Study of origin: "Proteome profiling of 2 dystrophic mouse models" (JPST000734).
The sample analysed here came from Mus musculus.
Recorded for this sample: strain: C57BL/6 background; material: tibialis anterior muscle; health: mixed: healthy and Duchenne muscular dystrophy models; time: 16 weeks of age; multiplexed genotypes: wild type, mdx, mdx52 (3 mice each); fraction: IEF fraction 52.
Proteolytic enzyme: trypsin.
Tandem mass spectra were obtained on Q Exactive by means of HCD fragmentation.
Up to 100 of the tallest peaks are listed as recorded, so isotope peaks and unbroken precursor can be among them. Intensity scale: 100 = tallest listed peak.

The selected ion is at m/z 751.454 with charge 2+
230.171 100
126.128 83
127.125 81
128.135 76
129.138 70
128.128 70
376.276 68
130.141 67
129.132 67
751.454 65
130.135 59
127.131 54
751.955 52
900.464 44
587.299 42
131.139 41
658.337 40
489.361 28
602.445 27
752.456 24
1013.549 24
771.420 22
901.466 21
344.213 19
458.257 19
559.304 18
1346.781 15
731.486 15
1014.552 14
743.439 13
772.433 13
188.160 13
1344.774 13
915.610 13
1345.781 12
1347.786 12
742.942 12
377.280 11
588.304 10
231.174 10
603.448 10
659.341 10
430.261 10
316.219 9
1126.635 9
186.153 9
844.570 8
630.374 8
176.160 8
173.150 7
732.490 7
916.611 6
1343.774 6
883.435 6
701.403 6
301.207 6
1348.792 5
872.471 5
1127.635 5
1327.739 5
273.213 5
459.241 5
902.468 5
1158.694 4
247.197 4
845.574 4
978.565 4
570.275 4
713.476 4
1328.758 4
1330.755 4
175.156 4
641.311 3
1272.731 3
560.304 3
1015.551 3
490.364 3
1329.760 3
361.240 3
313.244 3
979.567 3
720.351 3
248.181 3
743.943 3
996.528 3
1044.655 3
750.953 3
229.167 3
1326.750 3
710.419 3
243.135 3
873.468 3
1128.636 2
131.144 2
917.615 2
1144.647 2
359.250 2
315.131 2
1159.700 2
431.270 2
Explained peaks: 126.128 is reporter, 127.125 is reporter, 127.131 is reporter, 128.128 is reporter, 128.135 is reporter, 129.132 is reporter, 129.138 is reporter, 130.135 is reporter, 130.141 is reporter, 131.139 is reporter, 131.144 is reporter, 230.171 is cleaved tag, 231.174 is cleaved tag iso1, 243.135 is int(LE), 315.131 is int(NEA), 316.219 is a(1), 344.213 is b(1), 359.250 is y(1)-NH3, 376.276 is y(1), 377.280 is y(1) iso1, 430.261 is a(2), 458.257 is b(2), 489.361 is y(2), 490.364 is y(2) iso1, 559.304 is a(3), 560.304 is a(3) iso1, 570.275 is b(3)-NH3, 587.299 is b(3), 588.304 is b(3) iso1, 602.445 is y(3), 603.448 is y(3) iso1, 641.311 is b(4)-NH3, 658.337 is b(4), 659.341 is b(4) iso1, 713.476 is y(4)-H2O, 731.486 is y(4), 732.490 is y(4) iso1, 742.942 is prec-NH3++, 743.439 is prec-NH3++ iso1, 743.943 is prec-NH3++ iso2, 751.454 is prec++, 751.955 is prec++ iso1, 752.456 is prec++ iso2, 771.420 is b(5), 844.570 is y(5), 845.574 is y(5) iso1, 872.471 is a(6), 873.468 is a(6) iso1, 883.435 is b(6)-NH3, 900.464 is b(6), 901.466 is b(6) iso1, 902.468 is b(6) iso2, 915.610 is y(6), 916.611 is y(6) iso1, 917.615 is y(6) iso2, 996.528 is b(7)-NH3, 1013.549 is b(7), 1014.552 is b(7) iso1, 1015.551 is b(7) iso2, 1044.655 is y(7), 1126.635 is b(8), 1127.635 is b(8) iso1, 1128.636 is b(8) iso2, 1158.694 is y(8), 1159.700 is y(8) iso1
Match: [TMT6plex]-NNEALELLK[TMT6plex]
Certainty: near certain
Calculated monoisotopic mass: 1500.8917 Da
Matched intensity: 88%
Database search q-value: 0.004
From protein: Beta-enolase (Eno3, P21550)
Protein positions: 220-228
Protein's organism: Mus musculus
Specificity: one end was not made by the enzyme
Stretches of unproven order: none